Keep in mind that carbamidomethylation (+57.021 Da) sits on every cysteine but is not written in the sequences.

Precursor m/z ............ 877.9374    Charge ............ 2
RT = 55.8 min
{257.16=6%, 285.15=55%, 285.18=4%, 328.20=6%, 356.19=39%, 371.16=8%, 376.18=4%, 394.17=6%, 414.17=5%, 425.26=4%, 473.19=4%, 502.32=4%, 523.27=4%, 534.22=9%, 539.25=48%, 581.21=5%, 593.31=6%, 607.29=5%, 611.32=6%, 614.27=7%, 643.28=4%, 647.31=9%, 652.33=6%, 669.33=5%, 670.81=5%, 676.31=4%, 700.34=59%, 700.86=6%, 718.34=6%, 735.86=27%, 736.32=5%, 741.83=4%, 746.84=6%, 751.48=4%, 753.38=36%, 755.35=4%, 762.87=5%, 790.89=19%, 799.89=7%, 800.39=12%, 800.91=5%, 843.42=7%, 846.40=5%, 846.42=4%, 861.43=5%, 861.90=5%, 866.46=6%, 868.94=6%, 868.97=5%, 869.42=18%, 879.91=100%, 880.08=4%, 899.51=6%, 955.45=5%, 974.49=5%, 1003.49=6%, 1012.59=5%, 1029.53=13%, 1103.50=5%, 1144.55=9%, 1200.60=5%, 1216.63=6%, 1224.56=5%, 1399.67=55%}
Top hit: GVQAPSADYLTIYDNK [0.99]
Mods: none
Formula: C78H119N19O27
Bonds covered: 10 of 15
Protein match: Anaphase-promoting complex subunit 4 WD40 domain-containing protein (XAT740_LOCUS16892, A0A814M4D6)
Residues: 643-658
Peak annotations:
* 257.16 = a3
* 285.15 = b3
* 328.20 = a4
* 356.19 = b4
* 371.16 = int PSAD
* 376.18 = y3
* 534.22 = int PSADY
* 539.25 = y4
* 593.31 = b7-H2O
* 611.32 = b7
* 652.33 = y5
* 700.34 = y12++
* 735.86 = y13++
* 753.38 = y6
* 790.89 = y14-H2O++
* 799.89 = y14++
* 800.39 = y14++ isotope
* 866.46 = y7
* 868.94 = prec-H2O++
* 869.42 = prec-NH3++
* 1029.53 = y8
* 1144.55 = y9
* 1216.63 = b12
* 1399.67 = y12

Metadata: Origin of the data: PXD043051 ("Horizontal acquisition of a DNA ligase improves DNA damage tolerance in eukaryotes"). The sample analysed here came from Adineta vaga. Recorded for this sample: material: whole animal soluble protein extract. The protease used was trypsin. Instrument of acquisition: timsTOF Pro.